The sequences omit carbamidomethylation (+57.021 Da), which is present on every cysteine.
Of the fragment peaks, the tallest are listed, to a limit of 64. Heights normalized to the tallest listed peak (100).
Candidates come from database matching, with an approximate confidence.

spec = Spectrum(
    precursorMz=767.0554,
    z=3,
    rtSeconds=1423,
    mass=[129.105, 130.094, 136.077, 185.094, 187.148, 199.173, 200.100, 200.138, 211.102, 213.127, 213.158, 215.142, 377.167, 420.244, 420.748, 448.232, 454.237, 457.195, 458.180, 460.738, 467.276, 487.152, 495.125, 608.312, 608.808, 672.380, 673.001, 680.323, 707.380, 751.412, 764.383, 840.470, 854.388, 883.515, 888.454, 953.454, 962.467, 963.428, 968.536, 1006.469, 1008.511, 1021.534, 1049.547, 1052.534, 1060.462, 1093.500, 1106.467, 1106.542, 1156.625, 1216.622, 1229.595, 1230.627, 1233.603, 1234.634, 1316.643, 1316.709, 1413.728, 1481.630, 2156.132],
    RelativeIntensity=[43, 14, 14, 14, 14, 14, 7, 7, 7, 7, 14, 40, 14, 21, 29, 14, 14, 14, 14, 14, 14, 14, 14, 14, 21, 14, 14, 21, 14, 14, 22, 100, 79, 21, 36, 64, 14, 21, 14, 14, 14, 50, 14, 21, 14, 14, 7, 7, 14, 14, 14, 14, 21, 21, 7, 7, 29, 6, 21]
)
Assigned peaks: 420.24: y4; 680.32: y6 +EM; 854.39: y8 +SS; 953.45: y9 +V; 1229.60: y11 +YI; 1316.64: y12 +S; 1233.60: b11; 1052.53: b10-H2O; 136.08: imm(Y)
Peptide candidates: {"LLQSTQQSPSYIVSSEMSVSK": "fairly confident"}
Modified residues: none; Bonds covered: 7 of 20; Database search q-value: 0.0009; Precursor neutral mass: 2298.144 Da; Order not fixed by the main ion series: L1-P9, E16-M17, S18-K21

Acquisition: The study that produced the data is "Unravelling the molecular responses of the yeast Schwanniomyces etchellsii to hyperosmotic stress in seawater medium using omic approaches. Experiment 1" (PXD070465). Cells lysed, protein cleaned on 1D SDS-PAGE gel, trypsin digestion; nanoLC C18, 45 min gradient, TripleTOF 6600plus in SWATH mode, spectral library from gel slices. The sample: organism: Schwanniomyces etchellsii; strain: CECT 11406; material: yeast cells. The protein sample was treated with trypsin for digestion. Data acquired on TripleTOF 6600+.